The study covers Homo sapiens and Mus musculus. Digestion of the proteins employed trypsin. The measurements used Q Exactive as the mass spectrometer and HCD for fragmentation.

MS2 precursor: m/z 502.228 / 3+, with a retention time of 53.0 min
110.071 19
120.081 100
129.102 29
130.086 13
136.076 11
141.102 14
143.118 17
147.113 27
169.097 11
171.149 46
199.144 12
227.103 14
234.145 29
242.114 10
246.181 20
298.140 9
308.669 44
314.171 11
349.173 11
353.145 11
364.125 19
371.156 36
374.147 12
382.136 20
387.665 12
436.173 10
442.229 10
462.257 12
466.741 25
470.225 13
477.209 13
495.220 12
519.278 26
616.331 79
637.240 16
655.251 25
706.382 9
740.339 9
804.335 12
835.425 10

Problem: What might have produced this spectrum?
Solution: EDHLC[+57.0215]FSPGSEVK (0.99)

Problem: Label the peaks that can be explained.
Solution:
imm F	120.081
y6+	616.331
y6++	308.669
int PGSE	371.156
y1-H2O+	129.102
y1+	147.113
y5+	519.278
b5+	655.251
b3+	382.136
y2+	246.181
imm H	110.071
b3-H2O+	364.125
b5-H2O+	637.240
int PGSEV	470.225
b4-H2O+	477.209
y1-NH3+	130.086
b4+	495.220
y4+	462.257
b7-H2O++	436.173
int SPG	242.114

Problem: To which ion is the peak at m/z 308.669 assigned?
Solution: Identity of m/z 308.669: y6++ - the last 6 residues (PGSEVK), charge 2+.